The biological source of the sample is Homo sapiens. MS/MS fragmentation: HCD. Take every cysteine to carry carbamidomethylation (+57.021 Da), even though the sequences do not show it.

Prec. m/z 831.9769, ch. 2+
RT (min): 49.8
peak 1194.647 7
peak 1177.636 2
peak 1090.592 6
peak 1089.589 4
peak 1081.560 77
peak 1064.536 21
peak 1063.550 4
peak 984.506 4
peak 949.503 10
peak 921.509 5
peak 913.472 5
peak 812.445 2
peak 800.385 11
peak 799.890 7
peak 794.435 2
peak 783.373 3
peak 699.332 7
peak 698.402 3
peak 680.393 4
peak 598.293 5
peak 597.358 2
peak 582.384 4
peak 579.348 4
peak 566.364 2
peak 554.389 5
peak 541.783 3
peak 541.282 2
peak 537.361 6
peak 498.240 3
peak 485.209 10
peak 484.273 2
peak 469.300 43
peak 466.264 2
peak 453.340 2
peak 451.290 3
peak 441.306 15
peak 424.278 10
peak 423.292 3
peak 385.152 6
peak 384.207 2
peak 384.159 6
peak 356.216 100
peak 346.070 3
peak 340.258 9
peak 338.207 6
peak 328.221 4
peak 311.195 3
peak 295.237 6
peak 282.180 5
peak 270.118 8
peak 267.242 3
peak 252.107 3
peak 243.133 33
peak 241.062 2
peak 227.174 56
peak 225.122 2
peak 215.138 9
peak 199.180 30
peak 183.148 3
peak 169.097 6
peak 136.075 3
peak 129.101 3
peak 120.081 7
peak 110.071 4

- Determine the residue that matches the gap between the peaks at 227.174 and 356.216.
  The step is 129.042; glutamate (E) has residue mass 129.043 and matches it.

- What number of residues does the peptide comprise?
  Residues: 15.

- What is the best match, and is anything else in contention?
  ILELLPALTTLTNHN - 0.99

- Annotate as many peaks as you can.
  {"immonium H": 110.07, "internal PA": 169.10, "a2": 199.18, "internal LT": 215.14, "internal LE-H2O": 225.12, "b2": 227.17, "internal LE": 243.13, "y2-H2O": 252.11, "y2": 270.12, "internal LPA": 282.18, "a3": 328.22, "b3-H2O": 338.21, "b3": 356.22, "y3": 384.16, "a4": 441.31, "b4-H2O": 451.29, "b4": 469.30, "internal PALTT": 484.27, "y4": 485.21, "y10(2+)": 541.28, "a5": 554.39, "b5": 582.38, "internal PALTTL": 597.36, "y5": 598.29, "y6": 699.33, "y7": 800.39, "y8": 913.47, "y9": 984.51, "y10-H2O": 1063.55, "y10-NH3": 1064.54, "y10": 1081.56, "y11": 1194.65}

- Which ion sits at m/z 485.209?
  The annotation at m/z 485.209 is y4, which stands for the last 4 residues (TNHN), charge 1+.

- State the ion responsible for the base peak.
  The peak at m/z 356.216 is assigned to b3, which represents the first 3 residues (ILE), charge 1+.

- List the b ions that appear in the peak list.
  b2, b3, b4 and b5.